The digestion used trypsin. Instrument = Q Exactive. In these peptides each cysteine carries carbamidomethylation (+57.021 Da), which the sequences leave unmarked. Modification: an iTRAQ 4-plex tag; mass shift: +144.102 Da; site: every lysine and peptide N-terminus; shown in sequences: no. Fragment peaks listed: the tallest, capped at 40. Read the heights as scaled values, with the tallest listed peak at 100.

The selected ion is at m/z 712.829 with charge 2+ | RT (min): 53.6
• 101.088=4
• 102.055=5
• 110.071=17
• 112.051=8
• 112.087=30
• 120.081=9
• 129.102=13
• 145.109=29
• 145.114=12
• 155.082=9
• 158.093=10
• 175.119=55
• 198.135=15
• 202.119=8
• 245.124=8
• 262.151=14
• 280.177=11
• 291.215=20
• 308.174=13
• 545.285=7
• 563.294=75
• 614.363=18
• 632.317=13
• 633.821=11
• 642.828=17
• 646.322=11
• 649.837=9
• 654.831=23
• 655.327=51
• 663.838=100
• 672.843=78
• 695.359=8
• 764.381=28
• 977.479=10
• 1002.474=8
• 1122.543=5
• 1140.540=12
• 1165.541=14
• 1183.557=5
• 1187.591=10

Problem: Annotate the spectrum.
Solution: 175.119 [y1 +R], 262.151 [y2 +S], 563.294 [y5 +PGF], 308.174 [b1 +Y], 695.359 [b5], 158.093 [y1-NH3], 245.124 [y2-NH3], 545.285 [y5-H2O], 632.317 [y6-H3PO4], 764.381 [b6-H3PO4], 280.177 [a1], 663.838 [precursor-H3PO4^2], 155.082 [int PG], 112.087 [R-NH3 immonium], 120.081 [F immonium], 145.109 [cleaved tag]

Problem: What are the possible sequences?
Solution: YSGSRS[Phospho]PGFSR
Confidence: 99%

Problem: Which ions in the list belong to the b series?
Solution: b1 and b5.

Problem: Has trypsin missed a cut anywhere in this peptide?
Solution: 1 altogether: after R5.